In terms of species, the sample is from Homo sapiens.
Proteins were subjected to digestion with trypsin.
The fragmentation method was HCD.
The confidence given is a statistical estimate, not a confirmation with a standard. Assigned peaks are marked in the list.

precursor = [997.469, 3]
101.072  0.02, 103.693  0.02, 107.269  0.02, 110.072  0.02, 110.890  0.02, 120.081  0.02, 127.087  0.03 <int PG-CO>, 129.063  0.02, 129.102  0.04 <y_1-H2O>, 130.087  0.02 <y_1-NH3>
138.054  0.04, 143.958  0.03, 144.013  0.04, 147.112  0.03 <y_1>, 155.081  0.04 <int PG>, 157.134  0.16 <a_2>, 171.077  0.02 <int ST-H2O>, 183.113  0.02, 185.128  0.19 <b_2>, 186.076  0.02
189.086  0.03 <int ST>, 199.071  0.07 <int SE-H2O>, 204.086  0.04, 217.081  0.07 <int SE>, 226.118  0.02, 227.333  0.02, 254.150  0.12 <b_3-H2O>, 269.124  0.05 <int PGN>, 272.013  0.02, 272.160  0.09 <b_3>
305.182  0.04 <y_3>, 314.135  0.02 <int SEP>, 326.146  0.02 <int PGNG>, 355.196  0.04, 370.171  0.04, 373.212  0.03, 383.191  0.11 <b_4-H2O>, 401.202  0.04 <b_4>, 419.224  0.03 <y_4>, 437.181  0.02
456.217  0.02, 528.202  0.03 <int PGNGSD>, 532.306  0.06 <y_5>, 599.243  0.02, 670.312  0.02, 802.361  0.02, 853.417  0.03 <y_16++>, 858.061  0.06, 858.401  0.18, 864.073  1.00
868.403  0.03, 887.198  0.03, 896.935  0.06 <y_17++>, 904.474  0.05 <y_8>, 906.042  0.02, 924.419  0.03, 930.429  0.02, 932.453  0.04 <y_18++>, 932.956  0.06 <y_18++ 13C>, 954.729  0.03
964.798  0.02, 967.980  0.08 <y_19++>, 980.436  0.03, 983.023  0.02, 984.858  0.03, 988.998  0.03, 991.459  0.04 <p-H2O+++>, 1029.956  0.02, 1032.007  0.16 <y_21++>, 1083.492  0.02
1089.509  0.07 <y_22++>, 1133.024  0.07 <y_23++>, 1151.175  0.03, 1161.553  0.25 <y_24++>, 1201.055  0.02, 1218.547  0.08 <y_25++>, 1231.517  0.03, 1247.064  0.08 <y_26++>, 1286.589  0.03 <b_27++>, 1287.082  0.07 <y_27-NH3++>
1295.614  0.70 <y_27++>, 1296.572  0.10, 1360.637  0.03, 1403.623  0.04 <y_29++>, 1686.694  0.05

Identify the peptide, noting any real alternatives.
{"ALSEPGNGSDAGAASTTARAEGDSWVLNGTK": "99%"}

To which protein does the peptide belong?
Short-chain specific acyl-CoA dehydrogenase, mitochondrial (ACADS, P16219), residues 153 to 183.